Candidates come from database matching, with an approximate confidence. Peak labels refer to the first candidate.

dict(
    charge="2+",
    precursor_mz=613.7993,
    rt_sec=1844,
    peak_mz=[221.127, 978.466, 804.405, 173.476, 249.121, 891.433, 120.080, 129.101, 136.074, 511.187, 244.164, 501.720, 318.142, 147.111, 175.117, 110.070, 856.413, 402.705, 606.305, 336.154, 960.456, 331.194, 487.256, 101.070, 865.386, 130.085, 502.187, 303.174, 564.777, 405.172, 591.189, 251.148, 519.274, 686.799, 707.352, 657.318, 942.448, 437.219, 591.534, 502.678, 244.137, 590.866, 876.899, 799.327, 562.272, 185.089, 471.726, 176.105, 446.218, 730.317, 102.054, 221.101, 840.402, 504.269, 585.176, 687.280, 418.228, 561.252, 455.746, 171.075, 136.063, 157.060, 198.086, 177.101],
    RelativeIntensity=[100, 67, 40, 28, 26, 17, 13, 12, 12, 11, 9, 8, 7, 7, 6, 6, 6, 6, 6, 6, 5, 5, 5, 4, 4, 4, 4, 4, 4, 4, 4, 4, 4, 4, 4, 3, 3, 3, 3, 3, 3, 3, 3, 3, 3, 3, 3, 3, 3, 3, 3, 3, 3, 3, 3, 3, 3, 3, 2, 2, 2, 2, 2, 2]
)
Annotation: 147.111: y1 +K; 244.164: y2 +P; 331.194: y3 +S; 418.228: y4 +S; 519.274: y5 +T; 606.305: y6 +S; 707.352: y7 +T; 804.405: y8 +P; 402.705: y8++; 891.433: y9 +S; 446.218: y9++; 978.466: y10 +S; 249.121: b2 +TF; 336.154: b3 +S; 129.101: y1-H2O; 130.085: y1-NH3; 437.219: y9-H2O++; 960.456: y10-H2O; 318.142: b3-H2O; 405.172: b4-H2O; 221.127: a2; 185.089: SP internal; 120.080: Imm-F
Rank 1: TFSSPTSTSSPK (0.99)
Modified residues: none | Calculated monoisotopic mass: 1225.5826 Da | Explained intensity: 66% | Cleavages seen: 10 of 11 | Residues whose order the peaks leave open: T1-F2

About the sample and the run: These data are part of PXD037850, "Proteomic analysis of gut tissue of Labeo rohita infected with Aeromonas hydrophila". The sample originates from Labeo rohita. Sample conditions: material: intestine tissue; treatment: vehicle (PBS injection); time: 48 hours post infection. The proteins were cleaved with trypsin. Acquisition: HCD on Orbitrap Fusion.